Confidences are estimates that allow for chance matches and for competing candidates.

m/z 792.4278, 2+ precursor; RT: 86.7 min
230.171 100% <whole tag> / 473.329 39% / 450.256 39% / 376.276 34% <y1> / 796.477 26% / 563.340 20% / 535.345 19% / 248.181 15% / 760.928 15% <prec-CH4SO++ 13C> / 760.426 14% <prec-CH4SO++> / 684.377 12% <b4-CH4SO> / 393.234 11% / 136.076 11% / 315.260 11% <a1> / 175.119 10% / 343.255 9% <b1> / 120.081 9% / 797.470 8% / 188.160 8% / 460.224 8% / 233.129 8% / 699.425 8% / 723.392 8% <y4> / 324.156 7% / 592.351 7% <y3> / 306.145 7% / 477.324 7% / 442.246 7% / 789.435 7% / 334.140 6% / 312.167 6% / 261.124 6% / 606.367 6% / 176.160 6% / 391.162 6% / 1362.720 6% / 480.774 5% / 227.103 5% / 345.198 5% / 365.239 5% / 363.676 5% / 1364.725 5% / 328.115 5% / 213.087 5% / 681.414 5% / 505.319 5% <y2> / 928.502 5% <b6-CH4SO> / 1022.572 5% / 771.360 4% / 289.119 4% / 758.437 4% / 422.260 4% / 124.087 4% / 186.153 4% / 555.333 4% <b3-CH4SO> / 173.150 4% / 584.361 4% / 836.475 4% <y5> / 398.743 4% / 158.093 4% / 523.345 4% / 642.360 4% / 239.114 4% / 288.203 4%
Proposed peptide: [+229.1629]-LM[+15.9949]EEIMSEK[+229.1629] 90%
Mods: a TMT 6/10/11-plex tag on the N-terminus, oxidation on M2 and a TMT 6/10/11-plex tag on K9; Chemical formula: C62[13C]8H120N12[15N]2O22S2; Monoisotopic mass: 1582.8352 Da; Mass error: +3.7 ppm; Share of listed intensity explained: 35%; Bond coverage: 6 of 8; Protein: Probable ATP-dependent RNA helicase DDX5 (Ddx5, Q61656); Location: 332-340; Measured neutral mass: 1582.841 Da

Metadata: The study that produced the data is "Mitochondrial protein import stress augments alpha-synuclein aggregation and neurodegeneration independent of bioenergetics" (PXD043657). The biological source of the sample is Mus musculus. Sample details: material: spinal cord, Triton X-100 insoluble fraction; extract: 0.5% Triton X-100 insoluble fraction. Digested with trypsin. Spectrometer: Orbitrap Fusion Lumos.